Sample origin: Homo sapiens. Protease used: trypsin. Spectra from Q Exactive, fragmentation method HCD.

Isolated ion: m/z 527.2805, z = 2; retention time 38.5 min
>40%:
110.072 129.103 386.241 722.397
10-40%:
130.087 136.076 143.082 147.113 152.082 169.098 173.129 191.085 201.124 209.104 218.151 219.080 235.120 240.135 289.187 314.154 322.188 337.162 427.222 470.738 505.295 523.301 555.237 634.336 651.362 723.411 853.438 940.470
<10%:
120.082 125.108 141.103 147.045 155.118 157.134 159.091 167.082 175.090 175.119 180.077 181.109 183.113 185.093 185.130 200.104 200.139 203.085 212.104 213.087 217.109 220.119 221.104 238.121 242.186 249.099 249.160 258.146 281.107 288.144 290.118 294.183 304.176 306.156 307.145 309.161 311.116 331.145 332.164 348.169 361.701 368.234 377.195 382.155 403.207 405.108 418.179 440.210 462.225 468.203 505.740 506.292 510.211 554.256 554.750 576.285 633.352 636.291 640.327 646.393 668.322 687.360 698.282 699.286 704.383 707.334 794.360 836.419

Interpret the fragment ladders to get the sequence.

With m/z 527.2805 and charge 2+, the precursor has a neutral mass of 1052.546 Da.

y series (read from the C-terminus; start 19.018, water plus a proton):
y1 147.113: +128.095 = K
y2 218.151: +71.038 = A
y3 289.187: +71.036 = A
y4 386.241: +97.054 = P
y5 523.301: +137.060 = H
y6 651.362: +128.061 = Q
y7 722.397: +71.035 = A
y8 853.438: +131.041 = M
y9 940.470: +87.032 = S
Beyond the last y ion, up to the whole peptide (MH+): 113.08 = L/I

b series (read from the N-terminus; start 1.007, a proton):
b2 201.124: +200.117 = possibly L/I + S, or T + V
b3 332.164: +131.040 = M
b? 668.322: +336.158 = a gap, left open
b? 836.419: +168.097 = possibly A + P
What is left from the last b ion to MH+ less water: 199.12 = possibly A + K

Answer: the peptide is LSMAQHPAAK, with calculated mass 1052.544 Da. The masses do not tell L from I, so that choice is not read from the ladders.

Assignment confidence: high, 99%
Fragment annotation: imm. H = 110.072; y1-H2O = 129.103; y1-NH3 = 130.087; internal PA-CO = 141.103; internal AA = 143.082; y1 = 147.113; internal PA = 169.098; a2 = 173.129; internal MA-CO = 175.090; b2-H2O = 183.113; internal SM-CO = 191.085; internal AQ = 200.104; y2-H2O = 200.139; b2 = 201.124; internal MA = 203.085; y2 = 218.151; internal SM = 219.080; internal HP = 235.120; internal PAA = 240.135; y3 = 289.187; internal SMA = 290.118; internal HPA = 306.156; b3-H2O = 314.154; internal MAQ = 331.145; b3 = 332.164; internal AQH = 337.162; y7++ = 361.701; y4-H2O = 368.234; internal HPAA = 377.195; y4 = 386.241; internal SMAQ = 418.179; y8++ = 427.222; y9-NH3++ = 462.225; internal MAQH = 468.203; y9++ = 470.738; y5 = 523.301; y6-NH3 = 634.336; a6 = 640.327; y6 = 651.362; b6 = 668.322; y7 = 722.397; b8 = 836.419; y8 = 853.438; y9 = 940.470